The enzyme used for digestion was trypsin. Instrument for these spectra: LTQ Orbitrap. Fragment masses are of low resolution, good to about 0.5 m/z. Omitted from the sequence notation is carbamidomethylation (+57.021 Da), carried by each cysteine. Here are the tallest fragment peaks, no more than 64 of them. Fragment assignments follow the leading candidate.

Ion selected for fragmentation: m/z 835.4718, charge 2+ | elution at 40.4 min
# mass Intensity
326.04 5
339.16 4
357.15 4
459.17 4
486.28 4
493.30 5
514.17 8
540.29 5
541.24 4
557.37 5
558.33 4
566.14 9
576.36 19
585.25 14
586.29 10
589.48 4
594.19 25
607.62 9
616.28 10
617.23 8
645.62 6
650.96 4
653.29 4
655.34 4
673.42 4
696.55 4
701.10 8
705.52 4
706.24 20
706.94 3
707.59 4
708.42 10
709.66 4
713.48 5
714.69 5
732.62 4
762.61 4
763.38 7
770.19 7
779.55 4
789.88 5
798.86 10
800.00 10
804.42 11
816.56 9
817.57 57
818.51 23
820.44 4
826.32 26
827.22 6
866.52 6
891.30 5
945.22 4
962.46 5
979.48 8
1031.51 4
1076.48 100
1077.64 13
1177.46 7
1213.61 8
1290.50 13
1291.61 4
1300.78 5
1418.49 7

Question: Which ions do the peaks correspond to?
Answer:
| m/z | ion |
|---|---|
| 493.30 | y4 |
| 708.42 | y6 +SQ |
| 866.52 | y8 +SA |
| 979.48 | y9 +L |
| 1076.48 | y10 +P |
| 1213.61 | y11 +H |
| 607.62 | y11++ |
| 1300.78 | y12 +S |
| 650.96 | y12++ |
| 594.19 | b5 |
| 804.42 | b7 +PL |
| 891.30 | b8 +S |
| 1177.46 | b11 +ASQ |
| 1290.50 | b12 +I |
| 1418.49 | b13 +Q |
| 576.36 | b5-H2O |
| 673.42 | b6-H2O |
| 1031.51 | b10-H2O |
| 566.14 | a5 |
| 826.32 | p-H2O++ |
| 1077.64 | y10 isotope |
| 1291.61 | b12 isotope |

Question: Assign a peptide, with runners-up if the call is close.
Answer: LQQSHPLSASQIQVK(+6)
Reliability: near certain
Next best: -

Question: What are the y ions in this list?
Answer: y4, y6, y8, y9, y10, y11 and y12.